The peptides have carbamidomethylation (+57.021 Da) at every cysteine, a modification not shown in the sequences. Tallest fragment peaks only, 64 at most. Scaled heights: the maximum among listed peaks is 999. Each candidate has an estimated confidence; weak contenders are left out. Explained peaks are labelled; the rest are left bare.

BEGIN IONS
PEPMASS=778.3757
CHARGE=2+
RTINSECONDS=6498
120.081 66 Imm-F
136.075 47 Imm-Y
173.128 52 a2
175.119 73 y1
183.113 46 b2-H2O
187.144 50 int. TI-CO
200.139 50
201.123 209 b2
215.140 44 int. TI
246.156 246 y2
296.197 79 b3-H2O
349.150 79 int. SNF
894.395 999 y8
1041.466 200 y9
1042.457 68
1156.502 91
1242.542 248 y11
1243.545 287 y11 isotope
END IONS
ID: VTISNFPGSEYDAR
Reliability: fairly confident
Modified residues: none | Chemical formula: C68H102N18O24 | Monoisotopic mass: 1554.7314 Da | Intensity explained: 93% | Cleavages seen: 6 of 13 | From protein: Arginine biosynthesis bifunctional protein ArgJ, mitochondrial (THAPSDRAFT_2779, B8BVB6) | Position in protein: 348-361 | Observed mass: 1554.737 Da | Order not fixed by the main ion series: V1-T2, S4-N5, P7-D12

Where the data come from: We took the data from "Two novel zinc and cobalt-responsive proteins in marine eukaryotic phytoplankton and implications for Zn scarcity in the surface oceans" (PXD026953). Sample details: organism: Thalassiosira pseudonana; strain: CCMP1335; material: whole cells; treatment: zinc added (no cobalt); time: log phase; medium: EDTA-buffered trace metal seawater medium. The proteins underwent trypsin digestion. Run on Q Exactive.